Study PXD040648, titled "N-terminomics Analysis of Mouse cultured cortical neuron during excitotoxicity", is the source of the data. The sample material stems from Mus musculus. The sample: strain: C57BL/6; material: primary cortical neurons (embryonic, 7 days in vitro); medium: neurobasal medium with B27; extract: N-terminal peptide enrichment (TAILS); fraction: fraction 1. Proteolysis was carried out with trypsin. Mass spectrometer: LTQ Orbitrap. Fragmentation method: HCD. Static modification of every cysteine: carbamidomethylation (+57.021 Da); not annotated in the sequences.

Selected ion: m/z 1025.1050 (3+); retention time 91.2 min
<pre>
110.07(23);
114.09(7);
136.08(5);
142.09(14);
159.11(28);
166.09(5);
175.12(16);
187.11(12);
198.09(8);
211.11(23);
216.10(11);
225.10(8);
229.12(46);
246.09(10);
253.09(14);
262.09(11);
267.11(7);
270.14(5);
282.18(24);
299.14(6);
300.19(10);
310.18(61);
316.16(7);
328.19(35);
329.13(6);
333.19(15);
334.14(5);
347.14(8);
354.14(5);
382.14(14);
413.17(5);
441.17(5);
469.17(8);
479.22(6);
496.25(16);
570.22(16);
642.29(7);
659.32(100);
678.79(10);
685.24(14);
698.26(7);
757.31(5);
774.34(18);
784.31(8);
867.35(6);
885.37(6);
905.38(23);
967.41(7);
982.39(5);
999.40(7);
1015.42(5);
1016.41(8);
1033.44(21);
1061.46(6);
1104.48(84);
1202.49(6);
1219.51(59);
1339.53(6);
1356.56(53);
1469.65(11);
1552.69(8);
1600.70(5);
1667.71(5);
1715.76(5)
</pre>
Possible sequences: {"(+42.01)-VSVMNTVDTSHEDM(+15.99)IHDAQMDYYGTR": 0.80, "(+42.01)-VSVM(+15.99)NTVDTSHEDMIHDAQMDYYGTR": 0.15}
Same sequence; the site is what is uncertain.
Protein's organism: Mus musculus
Measured neutral mass: 3072.293 Da
Marked peaks for the first candidate: [(110.07, "H immonium"), (114.09, "a1"), (136.08, "Y immonium"), (142.09, "b1"), (159.11, "internal-SV-CO"), (175.12, "y1"), (187.11, "internal-SV"), (198.09, "internal-NT-H2O"), (211.11, "b2-H2O"), (216.10, "internal-NT"), (225.10, "internal-SH"), (229.12, "b2"), (246.09, "internal-MN"), (253.09, "internal-HD"), (267.11, "internal-HE"), (300.19, "a3"), (310.18, "b3-H2O"), (316.16, "y3-NH3"), (328.19, "b3"), (329.13, "internal-MNT-H2O"), (333.19, "y3"), (347.14, "internal-MNT"), (354.14, "internal-SHE"), (382.14, "internal-HED"), (469.17, "internal-SHED"), (479.22, "y4-NH3"), (496.25, "y4"), (642.29, "y5-NH3"), (659.32, "y5"), (678.79, "y11 2+"), (757.31, "y6-NH3"), (774.34, "y6"), (905.38, "y7"), (967.41, "y16-CH4SO 2+"), (999.40, "y16 2+"), (1015.42, "y8-H2O"), (1016.41, "y8-NH3"), (1033.44, "y8"), (1104.48, "y9"), (1202.49, "y10-NH3"), (1219.51, "y10"), (1339.53, "y11-NH3"), (1356.56, "y11"), (1469.65, "y12"), (1552.69, "y13-CH4SO"), (1667.71, "y14-CH4SO")]